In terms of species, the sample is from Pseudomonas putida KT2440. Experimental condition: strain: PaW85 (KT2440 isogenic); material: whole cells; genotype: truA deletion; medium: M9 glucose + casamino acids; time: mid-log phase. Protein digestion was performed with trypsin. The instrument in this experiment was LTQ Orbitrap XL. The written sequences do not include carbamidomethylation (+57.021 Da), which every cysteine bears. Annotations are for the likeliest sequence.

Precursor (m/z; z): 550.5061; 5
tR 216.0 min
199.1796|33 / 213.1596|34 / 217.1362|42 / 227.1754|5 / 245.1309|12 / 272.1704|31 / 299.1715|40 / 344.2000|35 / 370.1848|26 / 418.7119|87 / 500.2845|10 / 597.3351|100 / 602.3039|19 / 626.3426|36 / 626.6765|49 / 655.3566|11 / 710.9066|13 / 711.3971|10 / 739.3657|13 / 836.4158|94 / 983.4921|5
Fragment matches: 602.3039 -> y5+, 739.3657 -> y6+ +H, 370.1848 -> y6++, 836.4158 -> y7+ +P, 418.7119 -> y7++, 983.4921 -> y8+ +F, 626.3426 -> y16+++, 655.3566 -> y17+++ +S, 213.1596 -> b2+ +LV, 344.2000 -> b3+ +M, 199.1796 -> internal-LL-CO, 217.1362 -> internal-ML-CO, 227.1754 -> internal-LL, 245.1309 -> internal-ML, 626.6765 -> y16+++ isotope
Top candidate: LVMLLTNSPSIRDVILFPHMRPQA, probability 0.90
Formula: C124H206N34O32S2; Backbone bonds with an ion: 8 of 23; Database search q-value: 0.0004; Protein match: Lysine--tRNA ligase (lysS, Q88MS3); Protein positions: 477-500; Neutral mass: 2747.494 Da